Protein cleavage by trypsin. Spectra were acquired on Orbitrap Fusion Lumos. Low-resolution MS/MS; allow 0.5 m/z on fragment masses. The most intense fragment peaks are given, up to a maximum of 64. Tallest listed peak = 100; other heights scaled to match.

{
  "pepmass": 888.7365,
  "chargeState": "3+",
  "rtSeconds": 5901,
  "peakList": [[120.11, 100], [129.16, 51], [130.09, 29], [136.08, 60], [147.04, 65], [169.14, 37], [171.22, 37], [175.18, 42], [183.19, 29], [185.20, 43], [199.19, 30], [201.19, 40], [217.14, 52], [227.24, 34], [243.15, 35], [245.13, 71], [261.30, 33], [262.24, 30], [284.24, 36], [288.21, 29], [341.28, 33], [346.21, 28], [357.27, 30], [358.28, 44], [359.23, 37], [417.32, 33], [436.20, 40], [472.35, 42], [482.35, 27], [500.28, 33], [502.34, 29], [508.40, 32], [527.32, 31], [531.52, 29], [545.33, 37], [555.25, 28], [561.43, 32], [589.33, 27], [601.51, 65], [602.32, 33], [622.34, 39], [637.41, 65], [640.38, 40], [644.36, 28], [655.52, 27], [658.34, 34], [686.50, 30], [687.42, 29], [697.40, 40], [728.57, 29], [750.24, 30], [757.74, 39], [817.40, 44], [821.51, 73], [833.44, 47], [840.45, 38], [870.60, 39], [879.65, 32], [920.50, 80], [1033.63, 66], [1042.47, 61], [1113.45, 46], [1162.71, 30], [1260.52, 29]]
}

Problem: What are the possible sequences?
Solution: ASEQELEQM(ox)ASALFASDFASVSSDK
Confidence: 99%
Other possibilities: none

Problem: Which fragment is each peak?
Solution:
120.11  Imm-F
147.04  y1
637.41  b12-H2O^2
1042.47  y10
1113.45  y11
436.20  y4
622.34  y6
840.45  y8
545.33  b5
658.34  b6
288.21  b3
1260.52  y12

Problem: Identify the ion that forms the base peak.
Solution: The peak at m/z 120.11 belongs to Imm-F, i.e. the immonium ion of phenylalanine.

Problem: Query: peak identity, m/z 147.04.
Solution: Identity of m/z 147.04: y1 - the last residue (K), charge 1+.

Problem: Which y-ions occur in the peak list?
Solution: y1, y4, y6, y8, y10, y11 and y12.

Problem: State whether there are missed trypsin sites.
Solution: Zero missed sites.